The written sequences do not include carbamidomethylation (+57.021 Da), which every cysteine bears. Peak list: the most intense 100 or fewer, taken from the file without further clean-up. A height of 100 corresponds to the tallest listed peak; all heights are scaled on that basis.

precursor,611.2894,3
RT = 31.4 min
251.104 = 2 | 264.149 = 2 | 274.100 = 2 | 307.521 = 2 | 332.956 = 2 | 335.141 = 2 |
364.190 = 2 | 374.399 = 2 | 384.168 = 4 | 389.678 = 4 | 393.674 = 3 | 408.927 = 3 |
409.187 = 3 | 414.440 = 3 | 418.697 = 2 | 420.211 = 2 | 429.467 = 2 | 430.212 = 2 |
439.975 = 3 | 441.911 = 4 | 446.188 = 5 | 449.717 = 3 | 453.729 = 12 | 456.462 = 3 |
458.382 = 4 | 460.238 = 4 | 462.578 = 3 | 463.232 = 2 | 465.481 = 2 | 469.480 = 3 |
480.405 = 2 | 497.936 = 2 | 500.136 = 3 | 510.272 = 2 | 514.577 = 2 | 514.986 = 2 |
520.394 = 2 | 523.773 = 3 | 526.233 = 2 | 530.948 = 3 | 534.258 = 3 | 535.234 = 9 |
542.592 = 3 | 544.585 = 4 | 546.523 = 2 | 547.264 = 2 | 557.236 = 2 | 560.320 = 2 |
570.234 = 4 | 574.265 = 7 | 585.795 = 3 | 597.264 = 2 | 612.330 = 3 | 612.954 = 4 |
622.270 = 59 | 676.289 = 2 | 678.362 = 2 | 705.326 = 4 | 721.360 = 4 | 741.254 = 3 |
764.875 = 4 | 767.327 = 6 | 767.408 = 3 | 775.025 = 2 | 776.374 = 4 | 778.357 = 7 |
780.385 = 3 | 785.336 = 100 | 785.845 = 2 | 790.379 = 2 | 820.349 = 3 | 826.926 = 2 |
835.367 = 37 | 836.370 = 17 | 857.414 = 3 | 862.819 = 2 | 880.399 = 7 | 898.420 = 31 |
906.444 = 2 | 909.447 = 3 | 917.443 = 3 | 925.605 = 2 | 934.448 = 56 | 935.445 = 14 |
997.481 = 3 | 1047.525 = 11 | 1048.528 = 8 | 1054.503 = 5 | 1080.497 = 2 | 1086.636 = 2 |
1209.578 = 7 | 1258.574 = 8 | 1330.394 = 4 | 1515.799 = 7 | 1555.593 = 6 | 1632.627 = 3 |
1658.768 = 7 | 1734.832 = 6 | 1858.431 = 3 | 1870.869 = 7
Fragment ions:
mz,ion
420.211,y4
535.234,y5
622.270,y6
785.336,y7
898.420,y8
449.717,y8++
997.481,y9
1054.503,y10
1258.574,y12
574.265,b5
778.357,b7
389.678,b7++
835.367,b8
934.448,b9
1047.525,b10
767.327,y7-H2O
384.168,y7-H2O++
880.399,y8-H2O
547.264,y11-H2O++
557.236,b5-NH3
409.187,b8-H2O++
251.104,int(YS)
364.190,int(IYS)
836.370,b8 iso1
935.445,b9 iso1
1048.528,b10 iso1
Candidate: KGEMQFGGVIYSDSADK
Est. probability: 0.99
Mods: none
Formula: C79H122N20O28S
Theoretical neutral mass: 1830.8458 Da
Intensity explained: 63%
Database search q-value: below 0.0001
Observed mass: 1830.846 Da
Residues whose order the peaks leave open: K1-Q5, F6-G7, S14-K17

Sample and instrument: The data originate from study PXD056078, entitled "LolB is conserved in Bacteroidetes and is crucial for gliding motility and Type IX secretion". Organism: Flavobacterium johnsoniae. Enzyme: trypsin. Measured on timsTOF Pro.